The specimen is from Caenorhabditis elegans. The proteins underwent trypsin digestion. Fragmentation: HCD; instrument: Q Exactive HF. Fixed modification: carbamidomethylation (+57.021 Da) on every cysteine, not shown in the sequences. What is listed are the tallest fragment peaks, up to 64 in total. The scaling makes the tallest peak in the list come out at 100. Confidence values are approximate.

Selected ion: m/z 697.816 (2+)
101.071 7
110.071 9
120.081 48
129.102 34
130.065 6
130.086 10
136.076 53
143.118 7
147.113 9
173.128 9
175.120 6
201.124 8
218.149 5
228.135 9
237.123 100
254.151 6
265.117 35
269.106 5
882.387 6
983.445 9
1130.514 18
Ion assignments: imm(F) at 120.08; y1-H2O at 129.10; y1-NH3 at 130.09; imm(Y) at 136.08; y1 at 147.11; y2-NH3 at 201.12; y2 at 218.15; a2 at 237.12; b2 at 265.12; y7 at 882.39; y8 at 983.45; y9 at 1130.51
Top hit: TYFTSWDEFAK (99%)
Explained intensity: 84% | Bond coverage: 5 of 10 | Protein match: Signal recognition particle 9 kDa protein (ZK512.4, P34642) | Measured neutral mass: 1393.617 Da | Residues the ladder does not order: T1-Y2, S5-F9